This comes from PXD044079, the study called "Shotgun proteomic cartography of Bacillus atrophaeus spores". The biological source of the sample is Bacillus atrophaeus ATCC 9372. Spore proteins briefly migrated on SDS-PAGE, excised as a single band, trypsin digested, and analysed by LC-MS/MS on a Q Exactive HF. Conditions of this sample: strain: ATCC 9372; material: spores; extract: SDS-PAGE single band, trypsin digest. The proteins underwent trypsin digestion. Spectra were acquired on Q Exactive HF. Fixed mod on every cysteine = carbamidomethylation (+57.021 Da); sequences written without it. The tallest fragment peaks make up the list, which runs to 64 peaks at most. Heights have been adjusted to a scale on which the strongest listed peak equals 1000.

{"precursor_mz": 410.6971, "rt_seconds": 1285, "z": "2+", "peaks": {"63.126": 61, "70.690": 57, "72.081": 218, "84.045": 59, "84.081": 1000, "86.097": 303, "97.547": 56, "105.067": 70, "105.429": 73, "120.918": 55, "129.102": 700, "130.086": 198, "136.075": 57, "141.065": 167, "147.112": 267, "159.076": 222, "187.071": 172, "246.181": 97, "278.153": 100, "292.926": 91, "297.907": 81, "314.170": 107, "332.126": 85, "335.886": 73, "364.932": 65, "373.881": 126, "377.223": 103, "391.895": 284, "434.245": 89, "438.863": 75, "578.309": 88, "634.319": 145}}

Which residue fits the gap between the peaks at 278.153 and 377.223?
The difference is 99.070, which corresponds to valine (V), residue mass 99.068.

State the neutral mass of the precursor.
By the relation M = (m/z − 1.00728) × 2, M is 819.380 Da.

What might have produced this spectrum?
GEAEGVMK 0.99

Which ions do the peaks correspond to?
ion	m/z
immonium K-NH3	84.08
y1-H2O	129.10
y1	147.11
a2	159.08
immonium V	72.08
y1-NH3	130.09
b2	187.07
y6	634.32
y3	377.22
y2	278.15
y4	434.25
immonium E-H2O	84.05

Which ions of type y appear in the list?
y1, y2, y3, y4 and y6.

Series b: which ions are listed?
b2.

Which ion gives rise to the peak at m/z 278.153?
The peak at m/z 278.153 is assigned to y2, which represents the last 2 residues (MK), charge 1+.

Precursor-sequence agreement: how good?
Compared with the calculated m/z (410.6971), the error amounts to 0.0 ppm.